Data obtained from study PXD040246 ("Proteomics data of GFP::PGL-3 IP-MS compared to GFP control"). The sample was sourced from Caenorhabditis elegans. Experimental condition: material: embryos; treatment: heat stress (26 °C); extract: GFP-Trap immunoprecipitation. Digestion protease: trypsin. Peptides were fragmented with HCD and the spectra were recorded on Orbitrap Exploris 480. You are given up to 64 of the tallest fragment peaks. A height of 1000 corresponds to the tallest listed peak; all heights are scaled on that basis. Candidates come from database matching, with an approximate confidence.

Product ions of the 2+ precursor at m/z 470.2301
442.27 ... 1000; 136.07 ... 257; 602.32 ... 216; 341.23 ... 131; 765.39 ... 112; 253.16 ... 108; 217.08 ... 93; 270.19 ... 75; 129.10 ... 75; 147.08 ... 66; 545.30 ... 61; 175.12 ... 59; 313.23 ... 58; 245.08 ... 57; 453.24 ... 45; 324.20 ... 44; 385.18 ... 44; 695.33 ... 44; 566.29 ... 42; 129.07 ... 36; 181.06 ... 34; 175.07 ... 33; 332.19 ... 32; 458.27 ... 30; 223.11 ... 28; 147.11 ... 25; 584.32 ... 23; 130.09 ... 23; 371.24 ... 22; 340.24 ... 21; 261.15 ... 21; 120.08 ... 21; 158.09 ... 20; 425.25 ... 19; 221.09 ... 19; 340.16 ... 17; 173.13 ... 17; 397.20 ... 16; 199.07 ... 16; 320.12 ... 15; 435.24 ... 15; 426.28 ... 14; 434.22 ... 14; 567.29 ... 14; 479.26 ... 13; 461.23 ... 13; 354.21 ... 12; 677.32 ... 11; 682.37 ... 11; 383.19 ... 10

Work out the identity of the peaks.
ion	m/z
Imm-Y	136.07
y6	602.32
y7	765.39
a2	147.08
y5	545.30
y1	175.12
b2	175.07
y4	458.27
y3	371.24
y1-NH3	158.09
b3-H2O	320.12
y3-NH3	354.21
y7(2+)	383.19

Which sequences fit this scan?
SSYGSSPVR (99%)

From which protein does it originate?
Partitioning defective protein 3 (par-3, Q17353), residues 1250 to 1258.

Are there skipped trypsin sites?
Count: 0.